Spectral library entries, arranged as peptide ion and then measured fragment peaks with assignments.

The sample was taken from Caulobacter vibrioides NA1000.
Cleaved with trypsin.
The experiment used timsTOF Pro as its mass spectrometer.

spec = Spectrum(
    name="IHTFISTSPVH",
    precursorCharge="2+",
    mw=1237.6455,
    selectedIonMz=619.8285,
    MZ=[205.144, 223.156, 234.122, 239.110, 239.118, 249.158, 251.150, 277.155, 286.141, 324.148, 334.184, 348.192, 352.197, 353.191, 356.159, 367.196, 368.169, 373.166, 377.182, 396.162, 401.712, 436.233, 437.228, 439.227, 453.263, 462.277, 471.272, 481.246, 481.254, 490.262, 493.256, 499.268, 502.244, 518.265, 527.268, 540.280, 541.265, 576.278, 584.359, 585.272, 587.817, 591.288, 591.310, 594.340, 601.290, 609.238, 610.325, 612.349, 621.862, 627.308, 631.332, 632.319, 648.336, 699.384, 716.363, 733.388, 740.388, 740.400, 749.371, 749.380, 756.363, 764.404, 779.402, 782.402, 798.423, 800.432, 815.420, 820.424, 833.435, 851.441, 869.449, 885.378, 887.459, 891.455, 913.438, 931.458, 942.500, 943.476, 952.481, 962.495, 966.497, 970.494, 970.512, 988.481, 988.508, 990.531, 990.566, 998.491, 1065.560, 1065.583, 1083.579, 1107.558, 1125.566, 1126.533, 1135.565, 1160.601, 1202.609, 1220.641, 1237.734, 1238.650],
    y=[34, 93, 108, 34, 42, 55, 393, 78, 24, 51, 83, 46, 590, 68, 24, 24, 23, 34, 27, 57, 28, 26, 35, 142, 104, 29, 52, 73, 41, 51, 24, 154, 23, 26, 39, 100, 42, 27, 82, 29, 25, 52, 60, 73, 61, 25, 44, 93, 46, 448, 34, 24, 114, 53, 37, 29, 145, 110, 52, 93, 42, 33, 29, 66, 23, 26, 34, 158, 23, 87, 188, 31, 340, 132, 23, 33, 28, 63, 71, 251, 88, 45, 68, 30, 802, 49, 27, 24, 78, 57, 101, 449, 674, 25, 38, 34, 59, 837, 434, 999],
    ion=["", "a2", "", "", "", "", "b2", "", "internal TSP", "", "b3-H2O", "internal FIS", "b3", "", "", "", "", "", "", "", "", "", "", "y4", "", "", "a4", "", "b4-H2O", "", "", "b4", "", "", "", "y5", "", "", "", "", "", "", "", "b5-H2O", "", "", "", "b5", "", "y6", "", "", "", "b6", "", "", "y7", "", "", "", "", "", "", "", "", "b7", "", "", "", "", "b8-H2O", "", "b8", "", "", "", "", "", "", "", "b9-H2O", "y9-H2O", "", "", "y9", "", "", "", "", "", "b10", "y10-H2O", "y10", "", "", "", "", "", "", "precursor"]
)
Conf.: 99%

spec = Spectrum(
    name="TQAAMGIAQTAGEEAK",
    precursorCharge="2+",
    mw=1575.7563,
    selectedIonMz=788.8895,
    MZ=[218.147, 298.101, 301.150, 315.125, 329.180, 330.108, 331.144, 337.143, 344.195, 356.161, 372.187, 375.168, 375.202, 386.232, 389.213, 392.199, 402.184, 416.232, 427.233, 436.232, 437.222, 444.156, 454.228, 472.120, 476.231, 485.214, 487.235, 487.280, 489.180, 503.230, 511.176, 533.162, 533.257, 542.238, 545.227, 557.131, 558.245, 558.324, 560.253, 571.274, 580.253, 595.785, 595.836, 596.284, 597.329, 604.295, 609.285, 616.302, 626.249, 628.330, 643.321, 643.350, 673.335, 673.778, 673.819, 674.337, 674.827, 697.839, 705.317, 705.338, 730.263, 735.902, 737.337, 743.296, 744.373, 746.385, 750.736, 758.811, 768.311, 780.863, 783.068, 795.307, 801.836, 805.531, 816.374, 824.355, 824.872, 833.399, 834.414, 861.385, 884.470, 884.503, 897.991, 904.439, 905.399, 928.433, 1017.477, 1017.529, 1061.424, 1074.542, 1123.521, 1133.549, 1206.597, 1230.556, 1276.596, 1277.618, 1348.664, 1531.610, 1559.739, 1575.653],
    y=[151, 89, 705, 79, 79, 63, 116, 65, 116, 83, 612, 93, 81, 105, 72, 65, 136, 88, 219, 84, 84, 72, 61, 139, 65, 132, 72, 77, 75, 490, 76, 64, 109, 157, 95, 81, 81, 65, 203, 72, 97, 88, 96, 100, 99, 76, 68, 99, 77, 153, 67, 88, 124, 103, 71, 270, 100, 131, 64, 275, 84, 64, 224, 89, 185, 113, 96, 61, 92, 77, 136, 71, 99, 95, 113, 101, 147, 157, 140, 72, 87, 88, 116, 779, 67, 95, 101, 127, 84, 999, 85, 65, 107, 63, 245, 95, 72, 333, 360, 370],
    ion=["y2", "", "b3", "", "y3-H2O", "", "internal AAMG", "", "a4", "", "b4", "", "", "", "", "", "internal QAAM", "", "", "", "", "", "", "", "y4", "b5-H2O", "", "", "", "b5", "", "", "y5", "b6-H2O", "", "", "", "", "b6", "", "", "", "", "", "", "y6", "", "", "", "", "", "", "b7", "", "", "y14^2", "", "", "", "y7", "", "", "", "", "b8", "", "", "", "", "", "", "", "", "", "y8-NH3", "", "", "y8", "", "", "", "", "", "y9", "", "", "", "y10", "", "y11", "", "", "", "b13", "", "", "", "", "", ""]
)
Conf.: 99%